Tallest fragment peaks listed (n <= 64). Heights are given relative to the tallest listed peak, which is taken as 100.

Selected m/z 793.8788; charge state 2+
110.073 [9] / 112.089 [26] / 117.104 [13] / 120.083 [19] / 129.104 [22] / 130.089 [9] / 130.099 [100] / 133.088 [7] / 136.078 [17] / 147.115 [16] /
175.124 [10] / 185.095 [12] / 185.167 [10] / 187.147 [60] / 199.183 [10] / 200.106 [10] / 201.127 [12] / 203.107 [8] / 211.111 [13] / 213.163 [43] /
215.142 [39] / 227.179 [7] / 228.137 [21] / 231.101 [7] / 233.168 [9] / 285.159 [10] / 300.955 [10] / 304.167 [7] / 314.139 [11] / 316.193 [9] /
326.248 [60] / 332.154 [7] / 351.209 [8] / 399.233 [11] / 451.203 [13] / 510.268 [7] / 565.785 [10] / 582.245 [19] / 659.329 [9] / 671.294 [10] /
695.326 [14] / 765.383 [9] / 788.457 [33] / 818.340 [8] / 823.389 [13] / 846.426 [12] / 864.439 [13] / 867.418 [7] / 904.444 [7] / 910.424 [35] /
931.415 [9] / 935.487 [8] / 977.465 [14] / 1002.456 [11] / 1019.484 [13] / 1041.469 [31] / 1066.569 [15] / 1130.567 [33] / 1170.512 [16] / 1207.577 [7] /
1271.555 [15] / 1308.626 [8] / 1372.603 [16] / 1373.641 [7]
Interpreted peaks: immonium R-NH3 112.09, y(1) 175.12, a(2) 187.15, b(2) 215.14, y(2) 304.17, b(3) 316.19, b(4)-H2O 399.23, y(3) 451.20, y(4) 582.25, y(5) 695.33, y(6) 823.39, y(7)-CH4SO 846.43, y(7) 910.42, y(8)-CH4SO 977.47, y(8) 1041.47, y(9) 1170.51, y(10) 1271.56, y(11) 1372.60
Possible identities:
#1 TLTTEMSQLMM[Oxidation]ER [95%]
Calculated monoisotopic mass: 1585.7150 Da; Precursor error: +17.7 ppm; Intensity explained: 34%; Bond coverage: 11 of 12; From protein: N-acetyldiaminopimelate deacetylase (RAK27_06825, A0AAW9JS69); Position in protein: 252-264; Species: Carnobacterium maltaromaticum; Precursor neutral mass: 1585.743 Da

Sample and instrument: Recorded for this sample: material: bacterial cells; medium: meat simulation medium; time: exponential growth phase. The sample was digested using trypsin. Mass spectrometer: Q Exactive HF-X. Fragmentation method: HCD.